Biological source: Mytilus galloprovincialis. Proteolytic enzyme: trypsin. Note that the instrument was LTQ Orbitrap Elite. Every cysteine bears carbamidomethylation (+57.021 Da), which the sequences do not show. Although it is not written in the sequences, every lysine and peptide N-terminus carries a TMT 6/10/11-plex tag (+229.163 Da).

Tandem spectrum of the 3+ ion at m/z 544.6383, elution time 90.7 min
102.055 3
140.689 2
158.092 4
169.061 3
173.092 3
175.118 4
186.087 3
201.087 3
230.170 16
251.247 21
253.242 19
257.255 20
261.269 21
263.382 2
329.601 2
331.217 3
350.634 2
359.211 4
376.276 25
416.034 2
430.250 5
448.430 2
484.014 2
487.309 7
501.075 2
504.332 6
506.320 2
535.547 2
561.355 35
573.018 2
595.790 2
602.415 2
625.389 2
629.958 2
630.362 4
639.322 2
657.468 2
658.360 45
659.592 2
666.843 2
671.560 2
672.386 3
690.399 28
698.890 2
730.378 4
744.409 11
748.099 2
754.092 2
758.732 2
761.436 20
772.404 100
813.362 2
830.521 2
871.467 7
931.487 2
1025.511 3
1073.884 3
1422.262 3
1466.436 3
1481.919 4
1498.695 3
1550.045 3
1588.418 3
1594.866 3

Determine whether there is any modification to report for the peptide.
No, none to report.

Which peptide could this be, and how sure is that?
EADINVAEGQK [secure, 99%]

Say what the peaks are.
102.06 is imm. E, 158.09 is internal-GQ-CO, 173.09 is internal-AE-CO, 186.09 is internal-GQ, 201.09 is internal-AE, 230.17 is tag ion, 331.22 is a1, 359.21 is b1, 376.28 is y1, 430.25 is b2, 487.31 is y2-NH3, 504.33 is y2, 561.36 is y3, 630.36 is a4, 658.36 is b4, 672.39 is y4-H2O, 690.40 is y4, 744.41 is y5-NH3, 761.44 is y5, 772.40 is b5, 871.47 is b6

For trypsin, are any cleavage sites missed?
No missed cleavages.

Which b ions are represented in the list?
b1, b2, b4, b5 and b6.